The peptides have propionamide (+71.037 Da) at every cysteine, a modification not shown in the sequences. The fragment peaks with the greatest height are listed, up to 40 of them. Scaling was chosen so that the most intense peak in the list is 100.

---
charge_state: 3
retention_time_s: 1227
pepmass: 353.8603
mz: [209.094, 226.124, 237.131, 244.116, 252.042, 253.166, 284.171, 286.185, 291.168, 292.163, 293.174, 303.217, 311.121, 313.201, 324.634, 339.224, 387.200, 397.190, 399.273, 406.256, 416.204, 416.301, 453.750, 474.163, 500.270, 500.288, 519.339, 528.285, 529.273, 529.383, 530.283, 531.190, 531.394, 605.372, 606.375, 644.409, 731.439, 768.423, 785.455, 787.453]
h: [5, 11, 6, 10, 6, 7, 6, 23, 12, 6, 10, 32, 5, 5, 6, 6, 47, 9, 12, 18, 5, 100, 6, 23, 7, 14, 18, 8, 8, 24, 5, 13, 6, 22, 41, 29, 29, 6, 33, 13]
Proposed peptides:
1) GPCSDILKR	99%
Mods: only the fixed ones | Elemental formula: C44H78N14O14S | Intensity explained: 42% | Backbone bonds with an ion: 5 of 8 | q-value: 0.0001 | Species: Homo sapiens | Measured neutral mass: 1058.559 Da | Order taken from the database: G1-C3, K8-R9
Fragment assignments: 303.217 is y2 | 416.301 is y3 | 529.383 is y4 | 644.409 is y5 | 731.439 is y6 | 531.190 is b5 | 286.185 is y2-17 | 399.273 is y3-17 | 311.121 is b3-18 | 530.283 is precursor^2

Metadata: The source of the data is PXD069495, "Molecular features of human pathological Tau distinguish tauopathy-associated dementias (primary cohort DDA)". The biological material was derived from Homo sapiens. The sample: material: cerebral cortex; clinical group: Alzheimer disease; extract: sarkosyl-insoluble fraction. The peptides come from proteins digested with trypsin. MS instrument: timsTOF Pro.